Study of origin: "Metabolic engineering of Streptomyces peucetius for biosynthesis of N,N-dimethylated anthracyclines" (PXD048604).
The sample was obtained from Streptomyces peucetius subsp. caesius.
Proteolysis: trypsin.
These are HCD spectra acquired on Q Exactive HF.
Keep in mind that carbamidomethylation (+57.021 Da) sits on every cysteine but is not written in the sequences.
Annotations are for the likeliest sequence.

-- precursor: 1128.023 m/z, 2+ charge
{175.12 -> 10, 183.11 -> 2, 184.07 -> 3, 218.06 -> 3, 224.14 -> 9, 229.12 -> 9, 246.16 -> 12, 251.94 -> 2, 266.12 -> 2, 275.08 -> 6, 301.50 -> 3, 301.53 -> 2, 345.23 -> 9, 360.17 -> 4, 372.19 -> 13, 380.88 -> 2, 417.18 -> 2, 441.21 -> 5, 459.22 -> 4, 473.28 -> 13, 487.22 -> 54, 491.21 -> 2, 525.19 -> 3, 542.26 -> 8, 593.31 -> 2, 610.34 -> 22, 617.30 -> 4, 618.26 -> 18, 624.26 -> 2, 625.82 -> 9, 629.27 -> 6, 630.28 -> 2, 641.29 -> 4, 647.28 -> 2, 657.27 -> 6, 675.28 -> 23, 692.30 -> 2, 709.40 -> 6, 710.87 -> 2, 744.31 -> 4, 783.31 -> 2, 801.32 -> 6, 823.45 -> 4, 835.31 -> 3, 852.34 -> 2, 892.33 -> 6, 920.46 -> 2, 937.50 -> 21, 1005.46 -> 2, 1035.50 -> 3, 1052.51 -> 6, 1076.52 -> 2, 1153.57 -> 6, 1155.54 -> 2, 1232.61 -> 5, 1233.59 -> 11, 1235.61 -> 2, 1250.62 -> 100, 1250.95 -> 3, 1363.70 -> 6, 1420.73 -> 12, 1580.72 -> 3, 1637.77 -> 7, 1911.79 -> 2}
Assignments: 175.12 -> y1; 246.16 -> y2; 345.23 -> y3; 473.28 -> y4; 610.34 -> y5; 709.40 -> y6; 823.45 -> y7; 937.50 -> y8; 1052.51 -> y9; 1153.57 -> y10; 1250.62 -> y11; 625.82 -> y11++; 1363.70 -> y12; 1420.73 -> y13; 710.87 -> y13++; 1637.77 -> y15; 372.19 -> b3; 487.22 -> b4; 618.26 -> b5; 675.28 -> b6; 835.31 -> b7; 892.33 -> b8; 1005.46 -> b18++; 593.31 -> y5-NH3; 920.46 -> y8-NH3; 1035.50 -> y9-NH3; 1232.61 -> y11-H2O; 1233.59 -> y11-NH3; 617.30 -> y11-NH3++; 657.27 -> b6-H2O; 459.22 -> a4; 647.28 -> a6; 218.06 -> internal GC; 229.12 -> internal LD; 266.12 -> internal HQ; 275.08 -> internal GCG; 417.18 -> internal LDMG; 641.29 -> internal PTDNNV
Best candidate: [Gln->pyro-Glu]-QFLDMGCGLPTDNNVHQVAR [0.99]
Chemical formula: C95H147N29O31S2
Theoretical neutral mass: 2254.0259 Da
Backbone bonds with an ion: 17 of 19
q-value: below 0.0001
Measured neutral mass: 2254.031 Da